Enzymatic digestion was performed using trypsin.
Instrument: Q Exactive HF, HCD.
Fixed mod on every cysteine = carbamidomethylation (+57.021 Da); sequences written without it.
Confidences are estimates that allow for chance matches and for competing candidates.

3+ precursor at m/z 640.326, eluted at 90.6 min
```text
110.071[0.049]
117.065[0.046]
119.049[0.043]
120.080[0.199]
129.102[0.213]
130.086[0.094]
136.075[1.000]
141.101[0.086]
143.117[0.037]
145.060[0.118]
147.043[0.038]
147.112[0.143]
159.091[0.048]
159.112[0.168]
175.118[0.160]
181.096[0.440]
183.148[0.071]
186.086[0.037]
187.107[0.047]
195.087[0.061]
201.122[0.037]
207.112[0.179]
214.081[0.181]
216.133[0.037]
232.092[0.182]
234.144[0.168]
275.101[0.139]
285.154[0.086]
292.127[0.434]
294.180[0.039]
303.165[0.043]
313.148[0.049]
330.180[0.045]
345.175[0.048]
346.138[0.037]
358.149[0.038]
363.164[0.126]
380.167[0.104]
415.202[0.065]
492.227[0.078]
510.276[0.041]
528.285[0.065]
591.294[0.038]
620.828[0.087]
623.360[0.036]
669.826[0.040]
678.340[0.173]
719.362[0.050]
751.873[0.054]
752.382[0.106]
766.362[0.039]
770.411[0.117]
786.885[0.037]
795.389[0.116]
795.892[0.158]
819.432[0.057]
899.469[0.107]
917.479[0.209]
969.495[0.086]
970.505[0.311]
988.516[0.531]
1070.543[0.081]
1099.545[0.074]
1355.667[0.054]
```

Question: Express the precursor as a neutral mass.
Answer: 1917.956 Da [(m/z − 1.00728) × 3].

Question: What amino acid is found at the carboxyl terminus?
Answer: That is lysine (K).

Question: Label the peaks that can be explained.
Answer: 110.071 imm H, 117.065 a2, 120.080 imm F, 129.102 y1-H2O, 130.086 y1-NH3, 145.060 b2, 147.112 y1, 214.081 b3-H2O, 216.133 y2-H2O, 232.092 b3, 234.144 y2, 285.154 int. NGL, 313.148 b4-H2O, 345.175 y3-H2O, 492.227 y4, 591.294 y5, 620.828 y11^2+, 969.495 y8, 1070.543 y9

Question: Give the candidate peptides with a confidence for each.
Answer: SGSVSFNGLTHQLVEESK
Assignment confidence: 90%

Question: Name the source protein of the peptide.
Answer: T1N15.7 (Q9LP79, Arabidopsis thaliana), residues 90 to 107; it is shared, with other genes numbering 2.

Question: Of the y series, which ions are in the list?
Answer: y1, y2, y4, y5, y8, y9 and y11.